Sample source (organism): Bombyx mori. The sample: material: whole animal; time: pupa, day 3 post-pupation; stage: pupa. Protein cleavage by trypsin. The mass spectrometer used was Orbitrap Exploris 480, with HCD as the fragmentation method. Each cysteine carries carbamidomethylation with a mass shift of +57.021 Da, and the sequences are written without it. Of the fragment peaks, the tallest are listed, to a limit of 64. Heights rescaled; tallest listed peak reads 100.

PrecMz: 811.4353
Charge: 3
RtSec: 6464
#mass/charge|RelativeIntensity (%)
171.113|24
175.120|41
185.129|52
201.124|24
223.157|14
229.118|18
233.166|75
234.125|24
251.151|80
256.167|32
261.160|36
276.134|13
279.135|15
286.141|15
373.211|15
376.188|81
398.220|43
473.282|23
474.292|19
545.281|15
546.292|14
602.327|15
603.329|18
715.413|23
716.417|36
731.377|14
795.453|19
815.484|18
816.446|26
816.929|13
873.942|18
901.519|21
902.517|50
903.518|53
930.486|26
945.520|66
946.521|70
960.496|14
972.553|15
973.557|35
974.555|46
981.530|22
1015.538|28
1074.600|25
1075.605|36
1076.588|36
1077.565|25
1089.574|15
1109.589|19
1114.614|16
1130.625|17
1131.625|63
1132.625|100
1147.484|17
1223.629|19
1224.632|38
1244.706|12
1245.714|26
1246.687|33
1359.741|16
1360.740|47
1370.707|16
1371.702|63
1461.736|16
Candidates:
  LAAFGLLDAVSQHQWGHELIAR (90%)
Molecular formula: C111H170N32O30
Theoretical neutral mass: 2431.2761 Da
Error: +3.3 ppm
Bond coverage: 10 of 21
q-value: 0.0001
Neutral mass: 2431.284 Da
Stretches of unproven order: L1-A2, G5-L6, D8-V10, S11-H13, G16-A21
Interpreted peaks:
  175.120 y1
  185.129 b2
  256.167 b3
  546.292 y9-H2O 2+
  731.377 y12 2+
  795.453 y7
  873.942 y15 2+
  930.486 y16 2+
  981.530 y8
  1015.538 y18 2+
  1109.589 y9
  1461.736 y12
Apparently also in the isolation window: FLDLGTASVLEGQLR, 2+, precursor 809.95. Ions: b2 261.160, b3 376.188, y4 473.282, y5 602.327, y6 715.413, y8 901.519, y9 972.553, y11 1130.625